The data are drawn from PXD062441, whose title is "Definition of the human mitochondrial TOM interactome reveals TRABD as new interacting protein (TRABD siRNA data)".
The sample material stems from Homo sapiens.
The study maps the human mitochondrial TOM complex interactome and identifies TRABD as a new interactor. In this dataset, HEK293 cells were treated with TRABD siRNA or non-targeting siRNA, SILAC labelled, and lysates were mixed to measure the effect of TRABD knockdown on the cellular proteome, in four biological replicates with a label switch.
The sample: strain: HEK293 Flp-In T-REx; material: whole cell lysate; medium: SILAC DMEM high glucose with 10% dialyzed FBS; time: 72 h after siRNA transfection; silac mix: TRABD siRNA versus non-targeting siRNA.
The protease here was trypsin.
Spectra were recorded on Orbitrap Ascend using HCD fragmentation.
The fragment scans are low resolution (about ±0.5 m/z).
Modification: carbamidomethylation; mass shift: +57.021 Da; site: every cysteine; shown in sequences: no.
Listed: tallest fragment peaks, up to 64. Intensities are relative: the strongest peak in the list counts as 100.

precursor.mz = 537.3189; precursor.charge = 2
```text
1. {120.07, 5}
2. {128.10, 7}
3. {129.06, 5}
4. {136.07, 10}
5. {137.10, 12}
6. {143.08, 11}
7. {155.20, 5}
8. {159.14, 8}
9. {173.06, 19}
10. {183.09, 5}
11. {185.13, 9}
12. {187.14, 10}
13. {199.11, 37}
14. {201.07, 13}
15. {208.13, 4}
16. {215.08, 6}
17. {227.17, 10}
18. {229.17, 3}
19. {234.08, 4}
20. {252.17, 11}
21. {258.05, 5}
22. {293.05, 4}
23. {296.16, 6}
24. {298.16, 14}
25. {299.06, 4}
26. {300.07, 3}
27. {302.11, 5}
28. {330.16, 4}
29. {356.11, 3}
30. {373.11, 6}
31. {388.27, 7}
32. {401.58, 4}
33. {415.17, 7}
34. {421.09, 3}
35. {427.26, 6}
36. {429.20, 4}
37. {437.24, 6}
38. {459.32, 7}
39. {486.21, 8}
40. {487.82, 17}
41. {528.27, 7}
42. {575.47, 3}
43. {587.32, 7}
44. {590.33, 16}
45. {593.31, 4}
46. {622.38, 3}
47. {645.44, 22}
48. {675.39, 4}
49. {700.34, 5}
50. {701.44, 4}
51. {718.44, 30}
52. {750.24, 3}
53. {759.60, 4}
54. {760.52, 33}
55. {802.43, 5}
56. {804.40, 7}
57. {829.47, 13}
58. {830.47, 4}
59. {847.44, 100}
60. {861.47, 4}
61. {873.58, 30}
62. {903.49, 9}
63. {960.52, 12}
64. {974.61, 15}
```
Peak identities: 155.20 (y1 +K[+8.0142]), 252.17 (y2 +P), 388.27 (y3 +K[+8.0142]), 459.32 (y4 +A), 645.44 (y5 +W), 760.52 (y6 +D), 873.58 (y7 +L), 974.61 (y8 +T), 487.82 (y8^2), 201.07 (b2 +VT), 429.20 (b4 +LD), 137.10 (y1-H2O), 183.09 (b2-H2O), 296.16 (b3-H2O), 804.40 (b7-H2O), 173.06 (a2), 587.32 (a5), 159.14 (immonium W)
Best match: VTLDWAK[+8.0142]PK[+8.0142] (confident)
Modified residues: a heavy SILAC label on K7 and a heavy SILAC label on K9 | Monoisotopic mass: 1072.6252 Da | Precursor mass error: -1.8 ppm | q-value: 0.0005 | Protein: Nucleolin (NCL, P19338) | Position in protein: 640-648 | Protein's organism: Homo sapiens | Observed mass: 1072.623 Da